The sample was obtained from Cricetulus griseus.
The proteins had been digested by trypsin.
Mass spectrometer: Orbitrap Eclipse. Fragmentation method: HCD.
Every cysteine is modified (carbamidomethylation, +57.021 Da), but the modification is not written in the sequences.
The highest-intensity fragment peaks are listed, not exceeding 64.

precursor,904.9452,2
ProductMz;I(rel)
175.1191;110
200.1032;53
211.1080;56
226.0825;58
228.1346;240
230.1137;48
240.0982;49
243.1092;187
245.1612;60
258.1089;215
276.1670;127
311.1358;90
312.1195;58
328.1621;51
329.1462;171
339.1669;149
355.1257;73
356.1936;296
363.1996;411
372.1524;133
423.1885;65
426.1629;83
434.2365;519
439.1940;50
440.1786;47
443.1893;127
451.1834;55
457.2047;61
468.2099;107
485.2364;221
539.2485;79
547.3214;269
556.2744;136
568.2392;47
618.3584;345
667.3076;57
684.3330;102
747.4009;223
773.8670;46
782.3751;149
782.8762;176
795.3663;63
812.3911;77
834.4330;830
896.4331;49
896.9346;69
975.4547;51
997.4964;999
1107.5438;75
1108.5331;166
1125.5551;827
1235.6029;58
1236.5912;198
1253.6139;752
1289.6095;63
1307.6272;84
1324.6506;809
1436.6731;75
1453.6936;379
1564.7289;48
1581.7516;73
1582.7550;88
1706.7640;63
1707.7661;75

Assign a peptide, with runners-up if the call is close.
LNQEAQQYSEALASTR
Match confidence: confident, 99%

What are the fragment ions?
- y(1), 175.12
- y(2), 276.17
- y(3), 363.20
- y(4), 434.24
- y(5), 547.32
- y(6), 618.36
- y(7), 747.40
- y(8), 834.43
- y(9), 997.50
- y(10), 1125.56
- y(11), 1253.61
- y(12), 1324.65
- y(13), 1453.69
- y(14), 1581.75
- b(2), 228.13
- b(3), 356.19
- b(4), 485.24
- b(5), 556.27
- b(6), 684.33
- b(7), 812.39
- b(8), 975.45
- y(10)-18, 1107.54
- y(10)-17, 1108.53
- y(11)-18, 1235.60
- y(11)-17, 1236.59
- y(12)-17, 1307.63
- y(13)-17, 1436.67
- y(14)-17, 1564.73
- y(14)-18^2+, 782.38
- b(2)-17, 211.11
- b(3)-17, 339.17
- b(4)-17, 468.21
- b(5)-17, 539.25
- b(6)-17, 667.31
- b(7)-17, 795.37
- parent-17^2+, 896.43
- internal AQ, 200.10
- internal QE-28, 230.11
- internal QE-18, 240.10
- internal NQ, 243.11
- internal QE, 258.11
- internal QEA-18, 311.14
- internal AQQ, 328.16
- internal QEA, 329.15
- internal NQE, 372.15
- internal NQEA, 443.19
- internal YSEA, 451.18
- internal QEAQ, 457.20
- y(14)-18^2+ 13C, 782.88
- parent-17^2+ 13C, 896.93
- y(14) 13C, 1582.76

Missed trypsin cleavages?
Count: 0.